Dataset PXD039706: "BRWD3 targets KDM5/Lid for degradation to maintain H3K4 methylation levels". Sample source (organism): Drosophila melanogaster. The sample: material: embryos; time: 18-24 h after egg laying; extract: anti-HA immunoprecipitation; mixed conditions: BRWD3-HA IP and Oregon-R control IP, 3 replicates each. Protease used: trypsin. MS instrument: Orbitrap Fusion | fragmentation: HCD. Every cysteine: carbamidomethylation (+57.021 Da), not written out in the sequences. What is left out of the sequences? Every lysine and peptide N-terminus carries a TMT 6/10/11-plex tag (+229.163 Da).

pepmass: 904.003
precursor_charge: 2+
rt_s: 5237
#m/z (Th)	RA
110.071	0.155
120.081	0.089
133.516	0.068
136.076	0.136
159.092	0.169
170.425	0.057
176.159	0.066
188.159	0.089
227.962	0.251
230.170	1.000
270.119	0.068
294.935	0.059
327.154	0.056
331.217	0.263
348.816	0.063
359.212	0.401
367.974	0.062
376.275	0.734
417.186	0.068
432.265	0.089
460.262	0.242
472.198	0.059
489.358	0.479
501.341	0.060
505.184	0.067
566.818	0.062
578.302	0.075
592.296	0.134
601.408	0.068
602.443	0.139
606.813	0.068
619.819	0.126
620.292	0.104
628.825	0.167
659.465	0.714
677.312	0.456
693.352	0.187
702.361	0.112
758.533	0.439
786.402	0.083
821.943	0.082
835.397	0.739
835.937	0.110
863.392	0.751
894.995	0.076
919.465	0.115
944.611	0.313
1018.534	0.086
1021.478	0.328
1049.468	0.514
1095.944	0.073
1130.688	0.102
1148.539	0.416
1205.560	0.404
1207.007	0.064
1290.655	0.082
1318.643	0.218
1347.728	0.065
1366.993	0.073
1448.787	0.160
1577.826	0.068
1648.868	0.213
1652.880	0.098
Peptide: ETCGWWVGIIK 99%
Mods: only the fixed ones; Calculated mass: 1805.9904 Da; Share of listed intensity explained: 74%; Residues the ladder does not order: none
Annotated peaks:
| m/z | ion |
|---|---|
| 376.275 | y1 |
| 489.358 | y2 |
| 602.443 | y3 |
| 659.465 | y4 |
| 758.533 | y5 |
| 944.611 | y6 |
| 1130.688 | y7 |
| 1448.787 | y10 |
| 359.212 | b1 |
| 460.262 | b2 |
| 620.292 | b3 |
| 677.312 | b4 |
| 863.392 | b5 |
| 1049.468 | b6 |
| 1148.539 | b7 |
| 1205.560 | b8 |
| 1318.643 | b9 |
| 331.217 | a1 |
| 432.265 | a2 |
| 592.296 | a3 |
| 835.397 | a5 |
| 1021.478 | a6 |
| 1290.655 | a9 |
| 894.995 | precursor-H2O++ |
| 505.184 | internal TCGW |
| 159.092 | immonium W |
| 230.170 | tag ion |